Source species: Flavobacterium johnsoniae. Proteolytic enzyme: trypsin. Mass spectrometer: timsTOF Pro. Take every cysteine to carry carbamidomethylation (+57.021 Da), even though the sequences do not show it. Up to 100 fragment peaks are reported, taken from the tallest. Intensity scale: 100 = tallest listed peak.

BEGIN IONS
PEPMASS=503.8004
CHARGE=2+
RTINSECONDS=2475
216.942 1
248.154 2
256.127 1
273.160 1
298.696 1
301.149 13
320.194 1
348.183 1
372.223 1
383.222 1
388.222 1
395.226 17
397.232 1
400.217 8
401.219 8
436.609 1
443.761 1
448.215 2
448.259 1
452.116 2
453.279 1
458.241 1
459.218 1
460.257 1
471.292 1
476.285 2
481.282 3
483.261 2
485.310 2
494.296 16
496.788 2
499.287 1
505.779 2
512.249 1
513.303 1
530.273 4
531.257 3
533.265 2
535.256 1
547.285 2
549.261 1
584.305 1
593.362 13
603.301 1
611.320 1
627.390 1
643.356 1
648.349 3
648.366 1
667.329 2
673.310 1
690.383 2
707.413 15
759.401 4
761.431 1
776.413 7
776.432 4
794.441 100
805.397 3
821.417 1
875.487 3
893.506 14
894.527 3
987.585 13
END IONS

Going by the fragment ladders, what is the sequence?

Precursor (2+) at m/z 503.8004: neutral mass 1005.586 Da.

y series, read from the C-terminus, starting from water plus a proton (19.018):
y? 395.226: +376.208 = a gap that this step does not resolve
y? 494.296: +99.070 = V
y? 593.362: +99.066 = V
y? 707.413: +114.051 = N
y? 794.441: +87.028 = S
y? 893.506: +99.065 = V
Delta mass, final y ion to intact peptide (MH+): 113.09 = L/I

From these steps alone: LVSNVV<gap 376.208>. I and L are not distinguished.

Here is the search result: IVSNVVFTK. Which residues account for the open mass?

FTK accounts for the 376.208 gap (calc. 376.211).
Total: 1005.586 Da calculated, 1005.586 Da from the precursor.

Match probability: 99%
Marked peaks:
int. VSN: 301.149
y3: 395.226
int. VSNV: 400.217
int. NVVF: 460.257
y4-18: 476.285
a5: 485.310
y4: 494.296
b5: 513.303
y5: 593.362
y6-17: 690.383
y6: 707.413
y7-18: 776.432
y7: 794.441
y8-18: 875.487
y8: 893.506